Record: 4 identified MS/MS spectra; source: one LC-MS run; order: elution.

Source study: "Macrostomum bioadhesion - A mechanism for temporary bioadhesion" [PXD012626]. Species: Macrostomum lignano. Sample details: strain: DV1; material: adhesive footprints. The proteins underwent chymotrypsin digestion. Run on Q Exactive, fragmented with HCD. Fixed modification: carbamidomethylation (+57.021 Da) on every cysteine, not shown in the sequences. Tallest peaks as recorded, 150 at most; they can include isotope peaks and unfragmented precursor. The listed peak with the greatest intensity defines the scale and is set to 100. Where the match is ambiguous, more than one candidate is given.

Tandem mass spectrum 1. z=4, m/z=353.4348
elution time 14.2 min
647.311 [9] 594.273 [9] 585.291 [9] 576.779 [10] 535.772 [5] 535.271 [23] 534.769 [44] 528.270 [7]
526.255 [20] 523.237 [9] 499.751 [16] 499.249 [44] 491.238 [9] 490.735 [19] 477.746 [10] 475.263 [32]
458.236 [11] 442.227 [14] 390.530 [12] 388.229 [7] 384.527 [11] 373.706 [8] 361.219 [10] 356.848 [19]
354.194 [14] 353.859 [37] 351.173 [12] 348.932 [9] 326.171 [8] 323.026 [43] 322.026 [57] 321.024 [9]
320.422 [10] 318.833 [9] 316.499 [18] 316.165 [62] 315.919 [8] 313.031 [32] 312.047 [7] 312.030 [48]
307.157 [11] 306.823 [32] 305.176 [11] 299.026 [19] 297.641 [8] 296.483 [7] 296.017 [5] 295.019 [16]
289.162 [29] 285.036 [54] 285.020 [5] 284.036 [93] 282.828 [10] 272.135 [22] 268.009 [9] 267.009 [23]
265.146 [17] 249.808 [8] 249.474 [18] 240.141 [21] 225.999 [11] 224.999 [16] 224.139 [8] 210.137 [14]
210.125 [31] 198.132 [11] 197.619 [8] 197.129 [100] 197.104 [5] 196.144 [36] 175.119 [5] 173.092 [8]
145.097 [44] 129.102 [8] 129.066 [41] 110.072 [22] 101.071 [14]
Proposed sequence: QITAGRHGDSVRN
Confidence: very high, 99%
Chemical formula: C56H95N23O20
Matched intensity: 27%
Backbone bonds with an ion: 7 of 12
Fragment annotation: 534.769 [y10(2+)]; 499.249 [y9(2+)]; 475.263 [y4]; 289.162 [y2]; 535.271 [y10(2+) isotope]; 272.135 [y2-NH3]; 110.072 [immonium H]; 526.255 [y10-NH3(2+)]; 356.848 [y10(3+)]; 490.735 [y9-NH3(2+)]; 499.751 [y9(2+) isotope]; 101.071 [a1]; 390.530 [y11(3+)]; 305.176 [b6-H2O(2+)]; 458.236 [y4-NH3]; 576.779 [y11-NH3(2+)]; 585.291 [y11(2+)]; 348.932 [precursor-H2O(4+)]; 647.311 [y6]; 491.238 [y9-NH3(2+) isotope]; 326.171 [b3-NH3]; 373.706 [b7-H2O(2+)]; 224.139 [b2-H2O]; 388.229 [y3]; 535.772 [y10(2+) 2nd isotope]

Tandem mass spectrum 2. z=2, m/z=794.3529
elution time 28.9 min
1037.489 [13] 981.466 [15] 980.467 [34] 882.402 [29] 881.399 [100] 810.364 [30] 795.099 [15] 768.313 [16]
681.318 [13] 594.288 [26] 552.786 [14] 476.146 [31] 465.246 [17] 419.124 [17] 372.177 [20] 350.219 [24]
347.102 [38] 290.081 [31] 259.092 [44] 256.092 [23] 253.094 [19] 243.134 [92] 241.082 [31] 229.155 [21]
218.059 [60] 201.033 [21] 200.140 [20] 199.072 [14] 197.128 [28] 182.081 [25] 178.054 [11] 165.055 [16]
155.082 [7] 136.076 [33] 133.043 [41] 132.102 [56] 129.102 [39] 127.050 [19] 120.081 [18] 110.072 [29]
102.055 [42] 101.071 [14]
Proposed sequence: LVHDESEAVGCEEL picked at isotope +1
Confidence: very high, 99%
Chemical formula: C65H103N17O27S
Matched intensity: 55%
Backbone bonds with an ion: 9 of 13
Fragment annotation: 881.399 [b8]; 243.134 [y2-H2O]; 132.102 [y1]; 102.055 [immonium E]; 133.043 [immonium C(cam)]; 347.102 [internal GCE]; 980.467 [b9]; 476.146 [internal GCEE]; 810.364 [b7]; 110.072 [immonium H]; 882.402 [b8 isotope]; 594.288 [b5]; 350.219 [b3]; 372.177 [y3-H2O]; 419.124 [internal CEE]; 465.246 [b4]; 981.466 [b9 isotope]; 1037.489 [b10]; 681.318 [b6]

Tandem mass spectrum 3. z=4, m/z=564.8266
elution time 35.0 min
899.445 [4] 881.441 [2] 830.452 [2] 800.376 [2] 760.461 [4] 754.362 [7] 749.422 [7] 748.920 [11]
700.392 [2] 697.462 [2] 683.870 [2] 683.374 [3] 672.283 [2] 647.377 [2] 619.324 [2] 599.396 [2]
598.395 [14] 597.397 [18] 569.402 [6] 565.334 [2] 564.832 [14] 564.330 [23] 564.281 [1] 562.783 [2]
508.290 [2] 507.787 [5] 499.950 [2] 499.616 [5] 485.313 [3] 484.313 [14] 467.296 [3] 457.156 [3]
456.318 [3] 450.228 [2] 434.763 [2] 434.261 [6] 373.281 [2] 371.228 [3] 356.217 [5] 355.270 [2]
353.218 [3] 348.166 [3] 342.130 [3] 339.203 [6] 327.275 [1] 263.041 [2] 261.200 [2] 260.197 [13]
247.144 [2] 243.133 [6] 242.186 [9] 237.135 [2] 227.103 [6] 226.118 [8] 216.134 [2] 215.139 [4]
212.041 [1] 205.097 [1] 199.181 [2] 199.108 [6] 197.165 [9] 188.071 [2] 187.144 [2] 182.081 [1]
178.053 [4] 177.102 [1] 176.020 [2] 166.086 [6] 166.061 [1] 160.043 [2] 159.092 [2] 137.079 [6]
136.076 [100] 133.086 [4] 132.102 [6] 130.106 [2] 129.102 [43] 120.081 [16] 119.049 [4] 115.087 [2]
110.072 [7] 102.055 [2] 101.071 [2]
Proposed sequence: KLEIIYPEDDSKKVPQIKL
Confidence: very high, 99%
Chemical formula: C104H174N24O31
Matched intensity: 59%
Backbone bonds with an ion: 10 of 18
Fragment annotation: 136.076 [immonium Y]; 597.397 [b5]; 598.395 [b5 isotope]; 484.313 [b4]; 260.197 [y2]; 748.920 [y13(2+)]; 242.186 [b2]; 226.118 [internal PQ]; 749.422 [y13(2+) isotope]; 569.402 [a5]; 339.203 [internal PQI]; 199.108 [internal PE-CO]; 137.079 [immonium Y isotope]; 227.103 [internal PE]; 132.102 [y1]; 243.133 [internal LE]; 356.217 [internal LEI]; 499.616 [y13(3+)]; 215.139 [internal LE-CO]; 760.461 [b6]; 457.156 [internal PEDD]; 371.228 [b3]; 467.296 [internal PQIK]; 342.130 [internal PED]; 353.218 [b3-H2O]; 485.313 [b4 isotope]; 456.318 [a4]; 599.396 [b5 2nd isotope]; 187.144 [y3(2+)]; 700.392 [y12(2+)]; 216.134 [internal SK]; 373.281 [y3]; 102.055 [immonium E]; 355.270 [y3-H2O]; 101.071 [immonium Q]; 830.452 [y14(2+)]; 697.462 [y6]; 672.283 [internal PEDDSK]; 261.200 [y2 isotope]; 499.950 [y13(3+) isotope]

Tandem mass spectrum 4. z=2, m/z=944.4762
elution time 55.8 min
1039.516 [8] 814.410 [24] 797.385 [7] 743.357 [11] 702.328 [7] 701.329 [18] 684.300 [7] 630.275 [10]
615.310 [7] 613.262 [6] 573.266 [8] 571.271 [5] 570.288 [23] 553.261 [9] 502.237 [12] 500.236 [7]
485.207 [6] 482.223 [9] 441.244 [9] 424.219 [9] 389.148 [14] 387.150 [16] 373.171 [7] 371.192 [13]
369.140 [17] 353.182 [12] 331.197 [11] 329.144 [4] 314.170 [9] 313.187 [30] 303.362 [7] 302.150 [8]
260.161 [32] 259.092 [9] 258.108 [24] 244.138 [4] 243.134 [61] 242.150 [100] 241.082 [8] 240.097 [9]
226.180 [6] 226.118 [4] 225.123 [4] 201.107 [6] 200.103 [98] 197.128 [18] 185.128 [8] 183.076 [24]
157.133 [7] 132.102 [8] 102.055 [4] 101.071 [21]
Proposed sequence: AQIQEMIGSVEEQLAQL picked at isotope +1
Confidence: high, 90%
Lower-ranked matches: AQIQEMIGSVEEQ[Deamidated]LAQL - very low, 5%
Either deamidation, or the instrument picked a heavier isotope.
Chemical formula: C80H135N21O29S
Matched intensity: 86%
Backbone bonds with an ion: 9 of 16
Fragment annotation (top candidate): 242.150 [y2-H2O]; 200.103 [b2]; 243.134 [y2-NH3]; 260.161 [y2]; 313.187 [b3]; 258.108 [internal QE]; 183.076 [b2-NH3]; 814.410 [b7]; 570.288 [b5]; 101.071 [immonium Q]; 701.329 [b6]; 369.140 [internal EEQ-H2O]; 387.150 [internal EEQ]; 389.148 [internal QEM]; 371.192 [internal IQE]; 353.182 [internal IQE-H2O]; 502.237 [internal IQEM]; 331.197 [y3]; 424.219 [b4-NH3]; 441.244 [b4]; 240.097 [internal QE-H2O]; 553.261 [b5-NH3]; 314.170 [y3-NH3]; 259.092 [internal EE]; 241.082 [internal EE-H2O]; 185.128 [internal LA]; 132.102 [y1]; 1039.516 [b10-H2O]; 702.328 [b6 isotope]; 797.385 [b7-NH3]; 684.300 [b6-NH3]; 500.236 [internal EEQL]; 373.171 [internal GSVE]; 157.133 [internal LA-CO]; 201.107 [b2 isotope]; 244.138 [y2-NH3 isotope]; 102.055 [immonium E]